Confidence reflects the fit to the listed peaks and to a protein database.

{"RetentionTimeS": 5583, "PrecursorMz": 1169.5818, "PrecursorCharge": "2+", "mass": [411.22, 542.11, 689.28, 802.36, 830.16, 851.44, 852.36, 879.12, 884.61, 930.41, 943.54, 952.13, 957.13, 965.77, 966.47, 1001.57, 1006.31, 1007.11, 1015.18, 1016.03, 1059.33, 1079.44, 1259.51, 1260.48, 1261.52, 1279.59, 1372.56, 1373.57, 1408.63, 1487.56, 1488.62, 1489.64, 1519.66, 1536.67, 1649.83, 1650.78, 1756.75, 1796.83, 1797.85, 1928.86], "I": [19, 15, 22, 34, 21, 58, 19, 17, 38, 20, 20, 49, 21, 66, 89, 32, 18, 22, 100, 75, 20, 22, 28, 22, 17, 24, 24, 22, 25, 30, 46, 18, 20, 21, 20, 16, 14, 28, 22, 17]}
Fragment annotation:
* 411.22 = b(3)
* 542.11 = b(4)
* 689.28 = b(5)
* 802.36 = b(6)
* 851.44 = y(7)
* 852.36 = y(7) isotope
* 884.61 = b(14)++
* 930.41 = b(7)
* 965.77 = b(15)++
* 966.47 = y(8)
* 1059.33 = b(8)
* 1079.44 = y(9)
* 1259.51 = b(10)
* 1260.48 = b(10) isotope
* 1279.59 = y(11)
* 1372.56 = b(11)
* 1373.57 = b(11) isotope
* 1408.63 = y(12)
* 1487.56 = b(12)
* 1519.66 = y(13)-NH3
* 1536.67 = y(13)
* 1649.83 = y(14)
* 1650.78 = y(14) isotope
* 1796.83 = y(15)
* 1797.85 = y(15) isotope
Sequence: C(+57.02)LHMFLQEEAIDR(+10.01)NYVPGK(+8.01)
ID confidence: high
Molecular formula: C90[13C]12H158N22[15N]6O30S2
Theoretical neutral mass: 2337.1365 Da
Mass error: +5.4 ppm
Matched intensity: 60%
Backbone bonds with an ion: 11 of 18
Protein match: Sorting nexin-12 (SNX12, Q9UMY4)
Observed mass: 2337.149 Da
Residues whose order the peaks leave open: C1-H3, E9-A10, R13-N14, V16-K19

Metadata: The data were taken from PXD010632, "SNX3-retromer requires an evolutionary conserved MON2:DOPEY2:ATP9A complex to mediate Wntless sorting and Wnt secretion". Source organism: Homo sapiens. Sample details: strain: RPE-1; material: cell lysate; extract: GFP nanotrap immunoprecipitation; silac channels: GFP (light), GFP-SNX3 (medium), GFP-SNX12 (heavy). Protein digestion was performed with trypsin. The instrument in this experiment was LTQ Orbitrap Velos; ions were fragmented by CID. Fragment tolerance: 0.5 m/z.